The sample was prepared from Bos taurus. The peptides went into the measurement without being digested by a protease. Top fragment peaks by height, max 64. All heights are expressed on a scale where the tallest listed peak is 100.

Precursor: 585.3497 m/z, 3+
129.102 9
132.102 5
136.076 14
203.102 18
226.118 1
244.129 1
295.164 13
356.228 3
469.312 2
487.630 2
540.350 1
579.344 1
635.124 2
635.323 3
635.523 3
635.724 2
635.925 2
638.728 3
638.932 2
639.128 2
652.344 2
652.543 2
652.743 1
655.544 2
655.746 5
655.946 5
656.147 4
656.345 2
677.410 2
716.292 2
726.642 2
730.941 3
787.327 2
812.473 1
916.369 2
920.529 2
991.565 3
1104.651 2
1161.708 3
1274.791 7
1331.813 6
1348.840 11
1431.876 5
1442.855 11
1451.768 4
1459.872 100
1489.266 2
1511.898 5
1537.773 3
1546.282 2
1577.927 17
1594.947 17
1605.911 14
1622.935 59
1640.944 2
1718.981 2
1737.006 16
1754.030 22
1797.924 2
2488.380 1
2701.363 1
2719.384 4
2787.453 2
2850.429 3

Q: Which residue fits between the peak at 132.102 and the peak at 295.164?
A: Measured gap 163.062 versus residue mass 163.063: a match to tyrosine (Y).

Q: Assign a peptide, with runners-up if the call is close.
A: GGKLIAHKKLDIGQYL
Confidence in the match: almost certain

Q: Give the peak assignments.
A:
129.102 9 ?
132.102 5 y(1)
136.076 14 immonium Y
203.102 18 ?
226.118 1 b(3)-NH3
244.129 1 ?
295.164 13 y(2)
356.228 3 b(4)
469.312 2 b(5)
487.630 2 ?
540.350 1 b(6)
579.344 1 p-H2O+++
635.124 2 ?
635.323 3 ?
635.523 3 ?
635.724 2 ?
635.925 2 ?
638.728 3 ?
638.932 2 ?
639.128 2 ?
652.344 2 ?
652.543 2 ?
652.743 1 ?
655.544 2 ?
655.746 5 ?
655.946 5 ?
656.147 4 ?
656.345 2 ?
677.410 2 b(7)
716.292 2 ?
726.642 2 ?
730.941 3 ?
787.327 2 ?
812.473 1 ?
916.369 2 ?
920.529 2 ?
991.565 3 ?
1104.651 2 ?
1161.708 3 b(11)
1274.791 7 b(12)
1331.813 6 b(13)
1348.840 11 ?
1431.876 5 a(14)
1442.855 11 b(14)-NH3
1451.768 4 ?
1459.872 100 b(14)
1489.266 2 ?
1511.898 5 y(13)
1537.773 3 ?
1546.282 2 ?
1577.927 17 ?
1594.947 17 a(15)
1605.911 14 b(15)-NH3
1622.935 59 b(15)
1640.944 2 ?
1718.981 2 ?
1737.006 16 ?
1754.030 22 p
1797.924 2 ?
2488.380 1 ?
2701.363 1 ?
2719.384 4 ?
2787.453 2 ?
2850.429 3 ?

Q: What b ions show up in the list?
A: b4, b5, b6, b7, b11, b12, b13, b14 and b15.

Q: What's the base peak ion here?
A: The annotation at m/z 1459.872 is b(14), which stands for the first 14 residues (GGKLIAHKKLDIGQ), charge 1+.

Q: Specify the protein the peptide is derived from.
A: FAT atypical cadherin 1 (FAT1, A0A3Q1M5W5), residues 3596 to 3611.